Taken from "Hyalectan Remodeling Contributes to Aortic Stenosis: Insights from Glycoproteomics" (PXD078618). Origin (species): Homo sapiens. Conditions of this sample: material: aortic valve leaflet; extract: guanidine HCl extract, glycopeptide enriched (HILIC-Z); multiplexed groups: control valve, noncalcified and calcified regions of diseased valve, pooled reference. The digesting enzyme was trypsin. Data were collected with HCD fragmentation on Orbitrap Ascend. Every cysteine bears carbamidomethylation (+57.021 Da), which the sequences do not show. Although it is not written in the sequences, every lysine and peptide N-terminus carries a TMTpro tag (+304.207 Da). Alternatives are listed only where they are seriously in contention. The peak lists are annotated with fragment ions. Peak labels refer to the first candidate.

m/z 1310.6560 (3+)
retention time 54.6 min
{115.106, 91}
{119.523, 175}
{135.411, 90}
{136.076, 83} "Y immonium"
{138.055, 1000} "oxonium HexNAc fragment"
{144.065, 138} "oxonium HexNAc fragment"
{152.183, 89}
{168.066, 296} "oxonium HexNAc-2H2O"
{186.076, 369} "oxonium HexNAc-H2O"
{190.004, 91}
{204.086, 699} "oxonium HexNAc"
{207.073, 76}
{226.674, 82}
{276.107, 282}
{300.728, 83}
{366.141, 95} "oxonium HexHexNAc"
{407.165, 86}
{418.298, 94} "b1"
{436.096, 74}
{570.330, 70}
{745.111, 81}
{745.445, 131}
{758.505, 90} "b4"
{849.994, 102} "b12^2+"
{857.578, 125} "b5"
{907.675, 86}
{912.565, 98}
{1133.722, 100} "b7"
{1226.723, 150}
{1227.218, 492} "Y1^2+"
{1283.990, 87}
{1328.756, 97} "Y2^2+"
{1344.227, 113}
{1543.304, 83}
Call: LLQVVYLHSNNITK plus an N-glycan near 1679 Da; its composition is open, taking the precursor as the M+1 isotope peak
ID confidence: probable, 90%
Neutral mass: 3928.946 Da